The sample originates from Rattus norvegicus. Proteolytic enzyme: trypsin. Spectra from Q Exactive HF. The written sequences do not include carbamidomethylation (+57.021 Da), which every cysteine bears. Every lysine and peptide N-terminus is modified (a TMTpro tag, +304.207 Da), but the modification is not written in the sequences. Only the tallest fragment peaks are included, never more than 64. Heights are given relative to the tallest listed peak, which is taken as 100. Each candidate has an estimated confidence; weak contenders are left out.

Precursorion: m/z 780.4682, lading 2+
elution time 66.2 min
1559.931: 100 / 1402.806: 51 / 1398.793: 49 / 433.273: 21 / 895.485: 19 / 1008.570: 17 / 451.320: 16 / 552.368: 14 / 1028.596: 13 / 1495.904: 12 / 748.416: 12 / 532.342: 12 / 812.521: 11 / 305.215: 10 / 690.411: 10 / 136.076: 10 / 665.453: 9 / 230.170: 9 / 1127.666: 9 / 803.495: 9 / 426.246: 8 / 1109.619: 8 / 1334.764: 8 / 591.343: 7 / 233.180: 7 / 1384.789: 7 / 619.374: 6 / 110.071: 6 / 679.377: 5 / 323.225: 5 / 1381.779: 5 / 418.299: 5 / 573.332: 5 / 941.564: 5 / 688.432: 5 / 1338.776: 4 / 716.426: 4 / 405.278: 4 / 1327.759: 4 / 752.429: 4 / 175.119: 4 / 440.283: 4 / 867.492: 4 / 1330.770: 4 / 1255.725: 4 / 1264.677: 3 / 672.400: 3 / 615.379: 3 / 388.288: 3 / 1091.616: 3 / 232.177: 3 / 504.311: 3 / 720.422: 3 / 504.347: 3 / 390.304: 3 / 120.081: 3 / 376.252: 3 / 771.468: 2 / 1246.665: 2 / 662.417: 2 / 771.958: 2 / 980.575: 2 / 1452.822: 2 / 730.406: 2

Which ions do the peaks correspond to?
y1 +K: 451.320
y2 +T: 552.368
y3 +L: 665.453
y4 +F: 812.521
y5 +E: 941.564
y6 +S: 1028.596
y7 +V: 1127.666
b1 +Q: 433.273
b2 +V: 532.342
b3 +S: 619.374
b4 +E: 748.416
b5 +F: 895.485
b6 +L: 1008.570
b7 +T: 1109.619
b4-18: 730.406
b7-18: 1091.616
a1: 405.278
a2: 504.347
a4: 720.422
a5: 867.492
a6: 980.575
precursor-18(2+): 771.468
precursor-17(2+): 771.958
precursor: 1559.931
Imm-F: 120.081
intact tag: 305.215

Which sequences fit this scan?
* QVSEFLTK 0.99

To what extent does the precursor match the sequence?
The calculated m/z is 780.4681, so the error is +0.2 ppm.

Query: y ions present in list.
y1, y2, y3, y4, y5, y6 and y7.